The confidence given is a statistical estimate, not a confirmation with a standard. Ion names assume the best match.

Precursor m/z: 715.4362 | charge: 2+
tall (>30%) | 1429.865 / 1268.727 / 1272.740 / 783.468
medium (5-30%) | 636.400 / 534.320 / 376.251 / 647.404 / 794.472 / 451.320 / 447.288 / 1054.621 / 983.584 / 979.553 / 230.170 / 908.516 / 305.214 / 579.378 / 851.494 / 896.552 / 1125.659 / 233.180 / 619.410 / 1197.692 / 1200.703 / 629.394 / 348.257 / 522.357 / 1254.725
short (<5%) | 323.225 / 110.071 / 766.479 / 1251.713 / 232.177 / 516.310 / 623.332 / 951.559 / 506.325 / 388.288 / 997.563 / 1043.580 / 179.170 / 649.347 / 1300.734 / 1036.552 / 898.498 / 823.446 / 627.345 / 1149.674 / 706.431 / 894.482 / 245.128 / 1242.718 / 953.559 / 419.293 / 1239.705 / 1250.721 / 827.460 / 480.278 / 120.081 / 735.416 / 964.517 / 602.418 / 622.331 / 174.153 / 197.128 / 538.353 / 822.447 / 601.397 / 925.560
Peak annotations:
y1: 451.320
y2: 522.357
y3: 579.378
y4: 636.400
y5: 783.468
y6: 896.552
y7: 983.584
y8: 1054.621
b1: 376.251
b2: 447.288
b3: 534.320
b4: 647.404
b5: 794.472
b6: 851.494
b7: 908.516
b8: 979.553
b3-18: 516.310
b4-18: 629.394
a1: 348.257
a2: 419.293
a3: 506.325
a4: 619.410
a5: 766.479
a8: 951.559
prec-18^2: 706.431
prec: 1429.865
immonium F: 120.081
intact tag: 305.214
Matches: {"(tmtpro)-AASIFGGAK(tmtpro)": 0.99}
PTMs: a TMTpro tag on the N-terminus and a TMTpro tag on K9; Calculated monoisotopic mass: 1428.8586 Da; Share of listed intensity explained: 59%; Backbone bonds with an ion: 8 of 8; Protein match: Eukaryotic translation initiation factor 4B (Eif4b, Q5RKG9); Position in protein: 357-365; Taxon: Rattus norvegicus; Observed mass: 1428.858 Da; Order not fixed by the main ion series: none

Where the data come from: Organism(s): Rattus norvegicus. Sample details: material: hippocampus; time: aged (70 weeks old at start); tmt mix: ethanol gavage and water gavage rats; fraction: 19. For digestion, trypsin was used. MS used: Q Exactive HF.